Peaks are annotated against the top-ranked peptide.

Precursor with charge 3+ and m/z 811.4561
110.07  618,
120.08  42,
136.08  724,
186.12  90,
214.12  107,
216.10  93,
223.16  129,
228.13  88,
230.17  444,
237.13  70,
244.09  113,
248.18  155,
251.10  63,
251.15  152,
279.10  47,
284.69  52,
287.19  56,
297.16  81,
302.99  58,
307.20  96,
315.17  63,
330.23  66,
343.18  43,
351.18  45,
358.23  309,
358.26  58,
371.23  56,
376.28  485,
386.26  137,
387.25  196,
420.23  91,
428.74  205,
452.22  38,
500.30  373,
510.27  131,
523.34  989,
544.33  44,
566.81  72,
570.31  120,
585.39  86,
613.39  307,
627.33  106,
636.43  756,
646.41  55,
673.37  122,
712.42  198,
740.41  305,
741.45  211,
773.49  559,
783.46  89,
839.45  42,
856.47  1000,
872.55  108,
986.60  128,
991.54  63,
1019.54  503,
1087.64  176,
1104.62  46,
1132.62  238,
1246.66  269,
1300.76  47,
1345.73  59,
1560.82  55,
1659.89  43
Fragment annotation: y1 +K(+229.16) at 376.28 | y2 +F at 523.34 | y3 +L at 636.43 | y4 +H at 773.49 | y4++ at 387.25 | y5 +V at 872.55 | y6 +N at 986.60 | y7 +T at 1087.64 | y7++ at 544.33 | y9 +NV at 1300.76 | b1 +(+229.16)-G at 287.19 | b2 +V at 386.26 | b3 +N at 500.30 | b4 +L at 613.39 | b5 +Q at 741.45 | b6 +D at 856.47 | b7 +Y at 1019.54 | b8 +L at 1132.62 | b9 +N at 1246.66 | b10 +V at 1345.73 | b12 +TN at 1560.82 | b13 +V at 1659.89 | b6-NH3 at 839.45 | a2 at 358.26 | a4 at 585.39 | a7 at 991.54 | a8 at 1104.62 | internal VN-CO at 186.12 | internal VN at 214.12 | internal TN at 216.10 | internal HL-CO at 223.16 | internal NL at 228.13 | internal VH at 237.13 | internal QD at 244.09 | internal DY-CO at 251.10 | internal HL at 251.15 | internal DY at 279.10 | internal NVT-H2O at 297.16 | internal NVT at 315.17 | internal NVH at 351.18 | internal TNVH at 452.22 | imm(H) at 110.07 | imm(F) at 120.08 | imm(Y) at 136.08 | tag ion at 230.17
Likeliest peptide: (+229.16)-GVNLQDYLNVTNVHLFK(+229.16), 99%
Mods: a TMT 6/10/11-plex tag on the N-terminus and a TMT 6/10/11-plex tag on K17
Calculated monoisotopic mass: 2431.3629 Da
Backbone bonds with an ion: 16 of 16
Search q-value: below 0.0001
Taxon: Equus caballus
Residues whose order the peaks leave open: none

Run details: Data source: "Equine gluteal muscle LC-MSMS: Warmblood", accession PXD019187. Source species: Equus caballus. Conditions of this sample: strain: Warmblood; material: gluteus medius muscle; mixed groups: myofibrillar myopathy and control horses in one TMT10 set; extract: RIPA buffer protein extract, tryptic peptides. Digestion was done with trypsin. Instrument for these spectra: Q Exactive HF.